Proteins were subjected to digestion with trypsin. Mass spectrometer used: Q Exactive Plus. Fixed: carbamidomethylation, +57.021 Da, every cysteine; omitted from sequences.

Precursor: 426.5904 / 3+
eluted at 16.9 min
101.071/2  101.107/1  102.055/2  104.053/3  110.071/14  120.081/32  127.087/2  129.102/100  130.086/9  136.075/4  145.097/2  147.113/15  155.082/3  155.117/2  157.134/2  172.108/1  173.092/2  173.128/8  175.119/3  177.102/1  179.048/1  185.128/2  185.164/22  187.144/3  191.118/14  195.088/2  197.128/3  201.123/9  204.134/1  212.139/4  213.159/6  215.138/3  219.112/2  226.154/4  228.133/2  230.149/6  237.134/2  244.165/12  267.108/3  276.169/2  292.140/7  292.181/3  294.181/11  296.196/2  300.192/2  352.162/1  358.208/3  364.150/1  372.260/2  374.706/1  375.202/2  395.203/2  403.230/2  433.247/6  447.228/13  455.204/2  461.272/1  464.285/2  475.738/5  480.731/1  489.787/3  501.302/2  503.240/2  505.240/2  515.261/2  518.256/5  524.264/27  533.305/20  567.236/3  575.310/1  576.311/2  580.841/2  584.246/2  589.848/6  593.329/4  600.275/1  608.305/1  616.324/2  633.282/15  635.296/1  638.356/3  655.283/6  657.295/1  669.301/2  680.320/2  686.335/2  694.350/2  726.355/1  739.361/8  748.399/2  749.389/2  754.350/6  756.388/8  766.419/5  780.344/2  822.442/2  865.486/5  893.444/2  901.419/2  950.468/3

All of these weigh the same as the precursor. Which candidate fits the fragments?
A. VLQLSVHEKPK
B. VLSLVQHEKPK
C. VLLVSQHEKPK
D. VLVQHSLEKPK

(B)

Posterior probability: 0.99
Labelled peaks: {"147.11": "y1+", "244.17": "y2+", "372.26": "y3+", "501.30": "y4+", "638.36": "y5+", "766.42": "y6+", "865.49": "y7+", "433.25": "y7++", "489.79": "y8++", "533.31": "y9++", "589.85": "y10++", "213.16": "b2+", "300.19": "b3+", "129.10": "y1-H2O+", "130.09": "y1-NH3+", "226.15": "y2-H2O+", "749.39": "y6-NH3+", "374.71": "y6-H2O++", "375.20": "y6-NH3++", "580.84": "y10-H2O++", "185.16": "a2+", "395.20": "internal-HEK", "101.07": "imm(Q)", "101.11": "imm(K)", "102.06": "imm(E)", "110.07": "imm(H)"}
Further peaks fit a co-eluting peptide: TKPGHYEAVFK (3+), giving b2+ 230.15, y2+ 294.18, y4+ 464.29, y5+ 593.33, y6+ 756.39, y8+ 950.47